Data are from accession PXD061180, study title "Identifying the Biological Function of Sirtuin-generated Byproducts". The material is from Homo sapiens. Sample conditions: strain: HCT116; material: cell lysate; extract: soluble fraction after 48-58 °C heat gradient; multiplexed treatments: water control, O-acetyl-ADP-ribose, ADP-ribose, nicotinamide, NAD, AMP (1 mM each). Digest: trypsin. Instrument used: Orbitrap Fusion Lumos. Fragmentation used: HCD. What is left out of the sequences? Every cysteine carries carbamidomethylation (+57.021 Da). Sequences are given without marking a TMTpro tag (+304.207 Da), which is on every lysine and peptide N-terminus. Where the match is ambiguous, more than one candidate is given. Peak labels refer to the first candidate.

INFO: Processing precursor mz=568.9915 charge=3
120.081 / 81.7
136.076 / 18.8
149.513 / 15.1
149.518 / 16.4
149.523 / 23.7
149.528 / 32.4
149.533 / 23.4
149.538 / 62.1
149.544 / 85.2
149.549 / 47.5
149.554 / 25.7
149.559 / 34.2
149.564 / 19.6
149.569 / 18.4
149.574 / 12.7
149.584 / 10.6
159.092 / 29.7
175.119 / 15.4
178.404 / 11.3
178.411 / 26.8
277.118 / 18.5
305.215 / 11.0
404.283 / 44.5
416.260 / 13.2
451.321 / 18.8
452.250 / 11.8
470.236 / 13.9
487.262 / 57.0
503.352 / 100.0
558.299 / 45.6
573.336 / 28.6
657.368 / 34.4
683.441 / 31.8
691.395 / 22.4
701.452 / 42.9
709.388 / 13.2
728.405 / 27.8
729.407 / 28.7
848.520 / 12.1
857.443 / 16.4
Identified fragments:
175.119,y1
487.262,y4
558.299,y5
657.368,y6
728.405,y7
857.443,y8
404.283,b1
503.352,b2
701.452,b4
848.520,b5
470.236,y4-NH3
683.441,b4-H2O
277.118,internal-FE
120.081,immonium F
305.215,intact tag
Suggested sequence: VVPTFEAVAPQSR
Confidence: secure
Next best: none found
Modifications: only the fixed ones; Calculated monoisotopic mass: 1703.9531 Da; Intensity explained: 46%; Backbone bonds with an ion: 9 of 12; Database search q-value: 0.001; Protein's organism: Homo sapiens; Order not shown by the fragments: P3-T4, P10-S12